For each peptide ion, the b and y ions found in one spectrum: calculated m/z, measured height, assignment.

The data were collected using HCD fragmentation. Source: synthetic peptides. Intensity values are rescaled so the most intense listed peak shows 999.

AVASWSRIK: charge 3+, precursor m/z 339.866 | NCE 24
147.113	40	y1+
171.113	170	b2+
260.197	10	y2+
345.208	210	y5++
388.724	380	y6++
416.298	20	y3+
424.243	999	y7++
473.777	120	y8++
503.330	260	y4+
689.409	230	y5+
776.441	110	y6+
847.478	20	y7+

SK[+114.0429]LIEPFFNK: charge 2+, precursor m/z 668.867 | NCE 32
147.113	70	y1+
261.156	230	y2+
330.177	270	b2+
391.198	30	y6++
408.224	270	y3+
443.261	380	b3+
555.293	80	y4+
556.345	80	b4+
625.351	40	y9++
652.345	999	y5+
685.388	110	b5+
781.388	260	y6+
894.472	380	y7+
929.509	40	b7+
1007.556	539	y8+
1076.578	20	b8+

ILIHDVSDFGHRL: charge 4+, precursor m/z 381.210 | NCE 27
132.102	30	y1+
213.135	160	y3++
227.175	110	b2+
241.645	180	y4++
288.203	90	y2+
315.180	529	y5++
372.693	40	y6++
394.860	999	y10+++
416.209	150	y7++
425.262	250	y3+
432.555	320	y11+++
447.240	20	b8++
464.246	30	b12+++
465.743	50	y8++
470.249	250	y12+++
482.283	779	y4+
523.257	220	y9++
591.786	799	y10++
629.352	250	y5+
648.328	40	y11++
744.379	110	y6+
831.411	190	y7+
893.473	10	b8+
930.479	80	y8+
1045.506	120	y9+

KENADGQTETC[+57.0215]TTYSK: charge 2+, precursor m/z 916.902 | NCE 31
147.113	206	y1+
234.145	999	y2+
258.145	141	b2+
397.208	912	y3+
443.225	174	b4+
498.256	489	y4+
558.252	825	b5+
599.304	456	y5+
743.332	141	b7+
759.334	456	y6+
860.382	739	y7+
973.422	402	b9+
989.424	228	y8+
1074.470	196	b10+
1090.472	901	y9+
1275.552	880	y11+
1390.579	532	y12+

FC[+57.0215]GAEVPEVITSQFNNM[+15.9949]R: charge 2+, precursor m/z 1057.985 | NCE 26
175.119	10	y1+
308.106	70	b2+
322.154	20	y2+
365.128	40	b3+
436.165	70	b4+
550.240	40	y4+
565.208	210	b5+
664.276	589	b6+
697.309	60	y5+
726.351	100	y12++
761.329	20	b7+
775.885	30	y13++
825.367	40	y6+
890.371	40	b8+
904.436	20	y16++
912.399	100	y7+
989.440	90	b9+
1013.447	220	y8+
1102.524	80	b10+
1126.531	180	y9+
1203.571	20	b11+
1225.599	50	y10+
1354.642	20	y11+
1451.695	999	y12+
1550.763	60	y13+
1679.773	20	b15+

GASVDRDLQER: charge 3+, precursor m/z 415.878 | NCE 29
129.066	90	b2+
175.119	60	y1+
216.098	20	b3+
304.162	20	y2+
408.720	110	y6++
432.220	40	y3+
466.233	270	y7++
515.767	200	y8++
545.304	50	y4+
559.283	999	y9++
660.331	20	y5+

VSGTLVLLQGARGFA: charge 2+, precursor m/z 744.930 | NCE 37
187.108	200	b2+
237.123	20	y2+
244.129	50	b3+
294.145	10	y3+
345.177	130	b4+
450.246	80	y4+
458.261	280	b5+
521.283	70	y5+
557.329	40	b6+
578.305	440	y6+
670.413	20	b7+
706.363	450	y7+
819.447	659	y8+
932.531	999	y9+
1031.600	629	y10+
1144.684	220	y11+
1195.716	20	b12+
1245.731	30	y12+
1252.737	10	b13+
1302.753	100	y13+
1389.785	80	y14+

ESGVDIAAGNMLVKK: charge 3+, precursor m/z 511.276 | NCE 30
147.113	160	y1+
217.082	30	b2+
275.208	170	y2+
374.276	100	y3+
395.236	130	y7++
430.755	310	y8++
466.273	809	y9++
487.360	90	y4+
522.815	290	y10++
580.329	999	y11++
601.283	30	b6+
618.401	70	y5+
629.863	100	y12++
658.374	240	y13++
672.320	40	b7+
701.890	90	y14++
732.444	70	y6+
789.465	480	y7+
860.502	529	y8+
931.539	609	y9+
1044.623	10	y10+
1159.650	30	y11+

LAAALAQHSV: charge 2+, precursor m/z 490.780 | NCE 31
185.128	999	b2+
205.118	30	y2+
256.166	589	b3+
327.203	270	b4+
327.682	90	y6++
342.177	549	y3+
363.201	10	y7++
398.719	10	y8++
440.287	30	b5+
470.236	140	y4+
541.273	470	y5+
654.357	400	y6+
725.394	320	y7+
796.431	579	y8+
867.468	260	y9+

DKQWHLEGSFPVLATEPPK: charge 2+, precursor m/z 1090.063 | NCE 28
147.113	30	y1+
244.129	20	b2+
244.166	80	y2+
341.218	999	y3+
372.188	50	b3+
470.261	50	y4+
558.267	80	b4+
571.309	50	y5+
642.346	60	y6+
663.317	20	b11++
695.326	170	b5+
712.852	20	b12++
755.430	50	y7+
769.394	20	b13++
804.912	30	b14++
808.410	190	b6+
811.433	60	y15++
904.473	110	y16++
919.957	20	b16++
937.453	150	b7+
951.551	110	y9+
968.484	90	b17++
994.474	30	b8+
1032.549	80	y18++
1098.619	40	y10+
1185.651	30	y11+
1228.575	60	b10+
1242.673	110	y12+
1371.715	90	y13+
1424.696	10	b12+
1484.800	30	y14+

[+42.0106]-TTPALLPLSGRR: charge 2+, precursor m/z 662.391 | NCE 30
175.119	220	y1+
342.166	140	b3+
343.209	200	y6++
388.242	30	y3+
399.751	110	y7++
413.203	509	b4+
456.293	80	y8++
475.274	40	y4+
491.811	20	y9++
526.287	250	b5+
540.338	999	y10++
588.358	10	y5+
590.862	220	y11++
639.371	50	b6+
685.410	719	y6+
798.494	180	y7+
911.578	60	y8+
982.616	60	y9+
1079.668	120	y10+
1149.663	70	b11+

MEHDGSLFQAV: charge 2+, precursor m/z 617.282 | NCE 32
118.086	340	y1+
189.123	440	y2+
317.182	60	y3+
385.661	50	b7++
398.149	150	b3+
513.176	150	b4+
523.224	60	b9++
570.198	70	b5+
657.230	380	b6+
770.314	999	b7+
917.382	699	b8+
1045.441	230	b9+
1116.478	60	b10+

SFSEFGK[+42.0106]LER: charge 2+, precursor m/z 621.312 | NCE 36
175.119	230	y1+
235.108	330	b2+
304.162	90	y2+
322.140	80	b3+
396.224	50	y6++
417.246	150	y3+
451.182	20	b4+
587.351	90	y4+
644.373	689	y5+
791.441	809	y6+
920.484	280	y7+
1007.516	999	y8+

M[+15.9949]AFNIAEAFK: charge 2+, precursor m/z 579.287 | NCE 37
147.113	689	y1+
219.080	969	b2+
294.181	769	y2+
365.218	819	y3+
366.148	460	b3+
480.191	90	b4+
494.261	539	y4+
565.298	999	y5+
593.275	70	b5+
664.312	10	b6+
678.382	400	y6+
792.425	569	y7+
939.493	400	y8+
1010.531	140	y9+